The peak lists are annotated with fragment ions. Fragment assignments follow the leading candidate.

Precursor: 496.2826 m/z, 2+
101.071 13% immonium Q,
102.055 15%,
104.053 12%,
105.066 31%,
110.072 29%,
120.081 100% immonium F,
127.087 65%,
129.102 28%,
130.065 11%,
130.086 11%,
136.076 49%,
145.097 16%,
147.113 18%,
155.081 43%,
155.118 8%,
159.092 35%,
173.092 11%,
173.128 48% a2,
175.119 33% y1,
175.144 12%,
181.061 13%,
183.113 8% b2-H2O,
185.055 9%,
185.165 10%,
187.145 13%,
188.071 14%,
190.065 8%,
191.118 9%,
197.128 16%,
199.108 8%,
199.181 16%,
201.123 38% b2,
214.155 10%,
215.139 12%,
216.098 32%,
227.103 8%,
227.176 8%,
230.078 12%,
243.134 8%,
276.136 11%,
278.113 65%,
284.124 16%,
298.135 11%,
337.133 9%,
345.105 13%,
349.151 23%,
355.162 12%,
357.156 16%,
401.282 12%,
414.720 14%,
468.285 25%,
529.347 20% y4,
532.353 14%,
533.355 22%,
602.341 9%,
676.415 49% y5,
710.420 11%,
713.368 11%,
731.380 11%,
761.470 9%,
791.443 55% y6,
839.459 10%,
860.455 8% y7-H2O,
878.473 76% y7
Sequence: LSDFQILR
Estimated confidence: 0.99
Elemental formula: C45H74N12O13
Theoretical neutral mass: 990.5498 Da
Precursor mass error: +0.8 ppm
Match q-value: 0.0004
Protein's organism: Saccharomyces cerevisiae
Measured neutral mass: 990.551 Da
Cleavage: one end was not made by the enzyme

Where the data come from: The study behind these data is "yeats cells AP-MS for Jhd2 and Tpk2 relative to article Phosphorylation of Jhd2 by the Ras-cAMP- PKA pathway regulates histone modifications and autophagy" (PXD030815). Material from Saccharomyces cerevisiae was analysed. Experimental condition: material: affinity-purified protein complexes from cell lysate; medium: YPD rich medium; time: grown to OD600 1.0; extract: anti-FLAG or IgG bead affinity purification, on-bead trypsin digest. Proteolysis: trypsin. Measured on Q Exactive HF (HCD).